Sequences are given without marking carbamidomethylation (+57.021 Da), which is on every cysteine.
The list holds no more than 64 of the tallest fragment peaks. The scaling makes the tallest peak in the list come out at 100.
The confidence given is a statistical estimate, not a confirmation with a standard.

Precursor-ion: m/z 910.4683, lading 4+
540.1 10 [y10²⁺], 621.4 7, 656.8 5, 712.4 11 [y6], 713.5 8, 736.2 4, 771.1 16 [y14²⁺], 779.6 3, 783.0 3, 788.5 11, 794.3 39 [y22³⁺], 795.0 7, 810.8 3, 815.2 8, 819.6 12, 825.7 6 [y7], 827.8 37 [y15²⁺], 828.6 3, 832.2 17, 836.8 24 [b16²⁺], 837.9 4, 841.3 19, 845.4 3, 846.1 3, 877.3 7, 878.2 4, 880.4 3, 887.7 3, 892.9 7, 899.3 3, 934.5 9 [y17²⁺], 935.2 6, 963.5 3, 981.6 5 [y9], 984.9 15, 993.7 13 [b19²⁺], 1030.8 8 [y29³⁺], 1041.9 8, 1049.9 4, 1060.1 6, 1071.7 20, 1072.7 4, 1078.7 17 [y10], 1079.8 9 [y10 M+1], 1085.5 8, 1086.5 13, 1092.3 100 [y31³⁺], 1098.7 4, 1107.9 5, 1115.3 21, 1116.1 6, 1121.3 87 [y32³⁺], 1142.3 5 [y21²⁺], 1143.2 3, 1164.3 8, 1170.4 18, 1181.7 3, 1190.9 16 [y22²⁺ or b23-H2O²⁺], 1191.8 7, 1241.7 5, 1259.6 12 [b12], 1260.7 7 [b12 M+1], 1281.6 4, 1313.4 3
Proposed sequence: MFSPSPAHFGAEPNSNTNVIDLAYPGVLPVVNKR
Confidence: very strong
Modifications: none
Molecular formula: C164H252N44O48S
Monoisotopic mass: 3637.8351 Da
Backbone bonds with an ion: 13 of 33
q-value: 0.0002
Organism: Staphylococcus aureus
Measured neutral mass: 3637.844 Da
Order not fixed by the main ion series: M1-F2, P4-S5, P6-E12, N14-N16, N18-V19, D21-Y24, G26-V27, P29-R34

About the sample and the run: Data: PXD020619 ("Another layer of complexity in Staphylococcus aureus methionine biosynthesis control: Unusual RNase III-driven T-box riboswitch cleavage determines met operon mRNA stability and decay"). Derived from Staphylococcus aureus subsp. aureus str. Newman. Digestion was done with trypsin. Precursor fragmentation: CID. Expect fragment mass errors of up to 0.5 m/z.